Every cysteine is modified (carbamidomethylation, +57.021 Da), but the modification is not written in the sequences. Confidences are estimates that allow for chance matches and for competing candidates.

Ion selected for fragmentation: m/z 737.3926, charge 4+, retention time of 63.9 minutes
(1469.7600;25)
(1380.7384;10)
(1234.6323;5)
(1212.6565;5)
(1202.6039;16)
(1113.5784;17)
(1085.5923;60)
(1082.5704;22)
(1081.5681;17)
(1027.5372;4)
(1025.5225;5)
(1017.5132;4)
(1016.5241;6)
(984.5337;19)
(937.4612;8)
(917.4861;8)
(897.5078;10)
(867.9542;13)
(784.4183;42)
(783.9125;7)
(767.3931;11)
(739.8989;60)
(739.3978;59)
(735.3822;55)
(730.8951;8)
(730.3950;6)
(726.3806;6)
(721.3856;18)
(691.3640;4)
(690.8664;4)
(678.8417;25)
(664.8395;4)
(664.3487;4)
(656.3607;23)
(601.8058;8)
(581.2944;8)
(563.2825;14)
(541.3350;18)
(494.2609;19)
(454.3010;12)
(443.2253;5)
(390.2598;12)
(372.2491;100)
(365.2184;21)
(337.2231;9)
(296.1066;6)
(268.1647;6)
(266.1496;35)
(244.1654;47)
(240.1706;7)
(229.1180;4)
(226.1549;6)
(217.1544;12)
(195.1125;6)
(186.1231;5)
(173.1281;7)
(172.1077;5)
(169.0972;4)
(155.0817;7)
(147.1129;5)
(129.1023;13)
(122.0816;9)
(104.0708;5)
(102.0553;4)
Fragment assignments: 102.0553 immonium E | 129.1023 y1-H2O | 147.1129 y1 | 155.0817 int(PG) | 169.0972 b2-NH3 | 186.1231 b2 | 195.1125 int(PP) | 226.1549 y2-H2O | 229.1180 int(VE) | 244.1654 y2 | 266.1496 int(PPA) | 268.1647 int(PGI) | 365.2184 int(PGIP) | 443.2253 b5 | 454.3010 y4 | 494.2609 int(PPAVE) | 541.3350 y5 | 581.2944 int(PPAVES) | 601.8058 b13++ | 656.3607 y6 | 678.8417 b15++ | 690.8664 y13++ | 691.3640 y13++ 13C | 726.3806 b16-H2O++ | 730.3950 y14-H2O++ | 730.8951 y14-H2O++ 13C | 735.3822 b16++ | 739.3978 y14++ | 739.8989 y14++ 13C | 767.3931 y7-NH3 | 783.9125 b17++ | 784.4183 y7 | 867.9542 b19++ | 897.5078 y8 | 917.4861 b20++ | 984.5337 y9 | 1016.5241 b22-H2O++ | 1025.5225 b22++ | 1113.5784 y10 | 1202.6039 b13 | 1212.6565 y11 | 1380.7384 y13 | 1469.7600 b16
Peptide candidates:
1. GKDAASSTKVDAAPGIPPAVESIQDSPLPK	99%
Organism: Homo sapiens | Measured neutral mass: 2945.541 Da

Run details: Sample from Homo sapiens. Experimental condition: extract: whole proteome; method: triplex SILAC (light/medium/heavy), basic reversed-phase fractionation, Q Exactive; silac mix: light DMSO, medium lenalidomide 1 uM, heavy lenalidomide 10 uM; fraction: 02. Enzymatic digestion was performed using trypsin. Spectra were acquired by HCD fragmentation.